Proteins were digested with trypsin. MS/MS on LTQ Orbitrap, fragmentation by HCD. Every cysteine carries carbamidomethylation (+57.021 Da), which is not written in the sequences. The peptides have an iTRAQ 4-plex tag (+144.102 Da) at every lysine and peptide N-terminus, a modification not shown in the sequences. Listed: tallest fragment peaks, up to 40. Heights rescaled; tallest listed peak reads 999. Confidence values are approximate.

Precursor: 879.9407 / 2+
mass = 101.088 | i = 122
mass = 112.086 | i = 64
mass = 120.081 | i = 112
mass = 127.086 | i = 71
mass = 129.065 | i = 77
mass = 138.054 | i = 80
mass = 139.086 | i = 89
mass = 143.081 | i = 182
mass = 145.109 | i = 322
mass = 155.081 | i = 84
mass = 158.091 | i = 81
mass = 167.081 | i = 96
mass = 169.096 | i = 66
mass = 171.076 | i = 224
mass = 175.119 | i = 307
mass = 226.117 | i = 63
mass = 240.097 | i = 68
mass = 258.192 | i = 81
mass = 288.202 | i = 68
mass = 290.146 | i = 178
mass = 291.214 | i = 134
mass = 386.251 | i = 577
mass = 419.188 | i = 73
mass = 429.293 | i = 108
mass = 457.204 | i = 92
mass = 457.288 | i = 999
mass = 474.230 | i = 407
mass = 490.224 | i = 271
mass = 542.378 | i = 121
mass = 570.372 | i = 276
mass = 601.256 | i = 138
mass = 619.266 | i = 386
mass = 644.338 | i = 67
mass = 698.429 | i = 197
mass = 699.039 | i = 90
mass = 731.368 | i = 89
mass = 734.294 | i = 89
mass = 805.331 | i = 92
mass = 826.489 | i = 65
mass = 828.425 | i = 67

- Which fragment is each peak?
  112.086 (immonium R-NH3), 145.109 (whole tag), 158.091 (y1-NH3+), 175.119 (y1+), 258.192 (b1+), 290.146 (y2+), 386.251 (b2+), 419.188 (y3+), 429.293 (a3+), 457.288 (b3+), 490.224 (y4+), 542.378 (a4+), 570.372 (b4+), 601.256 (y5-H2O+), 619.266 (y5+), 698.429 (b5+), 734.294 (y6+), 805.331 (y7+), 826.489 (b6+)

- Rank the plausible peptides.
  * IQALQQQADEAEDR	almost certain

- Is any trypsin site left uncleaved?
  No, none.

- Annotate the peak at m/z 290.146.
  m/z 290.146 is assigned as y2+, that is, the last 2 residues (DR), charge 1+.

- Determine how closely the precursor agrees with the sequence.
  theoretical_mz=879.9406; error=+0.1 ppm.